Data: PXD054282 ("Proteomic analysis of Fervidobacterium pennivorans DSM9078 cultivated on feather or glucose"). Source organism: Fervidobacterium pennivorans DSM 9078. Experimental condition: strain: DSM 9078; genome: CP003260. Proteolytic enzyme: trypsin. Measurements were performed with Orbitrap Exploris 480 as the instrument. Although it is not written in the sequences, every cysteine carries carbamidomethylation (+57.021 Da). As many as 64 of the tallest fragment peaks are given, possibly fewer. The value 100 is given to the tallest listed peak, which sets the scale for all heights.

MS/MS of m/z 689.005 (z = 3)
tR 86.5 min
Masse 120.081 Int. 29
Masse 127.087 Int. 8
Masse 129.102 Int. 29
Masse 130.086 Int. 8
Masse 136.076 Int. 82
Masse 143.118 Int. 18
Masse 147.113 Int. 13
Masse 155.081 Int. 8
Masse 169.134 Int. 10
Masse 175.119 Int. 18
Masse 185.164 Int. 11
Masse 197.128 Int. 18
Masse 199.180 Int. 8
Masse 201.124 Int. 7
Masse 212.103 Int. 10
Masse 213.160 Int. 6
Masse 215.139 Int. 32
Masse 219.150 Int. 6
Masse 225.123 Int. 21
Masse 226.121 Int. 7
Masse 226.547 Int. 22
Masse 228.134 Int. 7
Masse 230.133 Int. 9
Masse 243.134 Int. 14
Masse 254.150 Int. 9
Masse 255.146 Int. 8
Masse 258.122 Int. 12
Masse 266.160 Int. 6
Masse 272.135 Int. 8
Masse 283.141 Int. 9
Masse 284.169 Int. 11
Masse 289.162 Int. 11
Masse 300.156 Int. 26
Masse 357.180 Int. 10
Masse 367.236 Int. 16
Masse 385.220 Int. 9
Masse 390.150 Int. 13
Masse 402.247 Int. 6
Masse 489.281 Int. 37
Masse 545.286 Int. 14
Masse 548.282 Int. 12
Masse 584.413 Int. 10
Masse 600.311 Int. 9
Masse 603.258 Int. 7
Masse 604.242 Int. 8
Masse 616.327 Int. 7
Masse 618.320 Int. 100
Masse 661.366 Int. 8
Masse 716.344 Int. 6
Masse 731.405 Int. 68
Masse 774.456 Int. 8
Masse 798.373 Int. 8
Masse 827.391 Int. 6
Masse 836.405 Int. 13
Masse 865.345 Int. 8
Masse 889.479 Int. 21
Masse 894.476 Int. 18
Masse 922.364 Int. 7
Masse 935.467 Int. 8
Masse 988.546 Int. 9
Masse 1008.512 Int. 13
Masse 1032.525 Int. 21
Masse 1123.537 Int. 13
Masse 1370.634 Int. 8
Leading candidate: ELGIGPGAGW[Trp->Kynurenin]DNYIESINR
P(correct): 85%
Modifications: oxidation to kynurenine on W10; Formula: C90H137N25O31; Calculated mass: 2063.9912 Da; Share of listed intensity explained: 56%; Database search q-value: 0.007; Neutral mass: 2063.993 Da
Annotation:
- 175.119: y1 +R
- 289.162: y2 +N
- 402.247: y3 +I
- 489.281: y4 +S
- 618.320: y5 +E
- 731.405: y6 +I
- 894.476: y7 +Y
- 1008.512: y8 +N
- 1123.537: y9 +D
- 1370.634: y11 +GW[Trp->Kynurenin]
- 798.373: y14++ +PGA
- 243.134: b2 +EL
- 300.156: b3 +G
- 272.135: y2-NH3
- 385.220: y3-NH3
- 600.311: y5-H2O
- 225.123: b2-H2O
- 215.139: a2
- 127.087: GP-CO internal
- 155.081: GP internal
- 201.124: SI internal
- 212.103: GPG internal
- 226.121: PGA internal
- 228.134: IN internal
- 283.141: GPGA internal
- 136.076: imm Y